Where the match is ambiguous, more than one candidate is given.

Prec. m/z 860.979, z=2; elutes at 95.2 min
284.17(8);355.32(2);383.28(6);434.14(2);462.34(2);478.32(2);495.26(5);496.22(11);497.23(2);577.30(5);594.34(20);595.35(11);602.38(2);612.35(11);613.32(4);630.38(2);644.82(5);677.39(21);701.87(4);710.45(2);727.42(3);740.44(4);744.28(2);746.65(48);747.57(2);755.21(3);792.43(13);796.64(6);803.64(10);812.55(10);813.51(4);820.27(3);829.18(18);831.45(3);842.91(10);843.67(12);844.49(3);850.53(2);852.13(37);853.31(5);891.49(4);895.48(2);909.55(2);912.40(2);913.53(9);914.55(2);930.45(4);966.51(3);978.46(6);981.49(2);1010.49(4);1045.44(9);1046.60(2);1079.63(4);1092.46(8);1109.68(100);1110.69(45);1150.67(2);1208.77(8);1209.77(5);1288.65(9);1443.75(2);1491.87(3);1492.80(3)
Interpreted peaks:
m/z 602.38: y5+
m/z 812.55: y7+ +PI
m/z 913.53: y8+ +T
m/z 1109.68: y10+ +PV
m/z 1208.77: y11+ +V
m/z 1491.87: y14+ +PAD
m/z 746.65: y14++
m/z 612.35: b6+
m/z 909.55: b9+ +PVT
m/z 895.48: y8-H2O+
m/z 495.26: b5-H2O+
m/z 496.22: b5-NH3+
m/z 594.34: b6-H2O+
m/z 891.49: b9-H2O+
m/z 1443.75: b14-H2O+
m/z 852.13: prec-H2O++
m/z 497.23: b5-NH3+ 13C
m/z 613.32: b6+ 13C
m/z 813.51: y7+ 13C
m/z 914.55: y8+ 13C
m/z 1110.69: y10+ 13C
m/z 1209.77: y11+ 13C
m/z 1492.80: y14+ 13C
Possible sequences:
#1 QTPADVPVTPIQVDIK: fairly confident
Calculated monoisotopic mass: 1719.9407 Da
Bonds covered: 6 of 15
Source protein: Fermitin family-like protein 2 (CGI_10011808, K1QAR9)
Position in protein: 520-535

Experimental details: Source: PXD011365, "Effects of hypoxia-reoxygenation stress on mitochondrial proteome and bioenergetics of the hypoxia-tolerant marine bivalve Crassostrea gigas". Origin (species): Magallana gigas. Recorded for this sample: material: gill mitochondria; extract: phosphoprotein-enriched mitochondrial proteins. The protein sample was treated with trypsin for digestion. Fragmentation: CID. The fragment scans are low resolution (about ±0.5 m/z).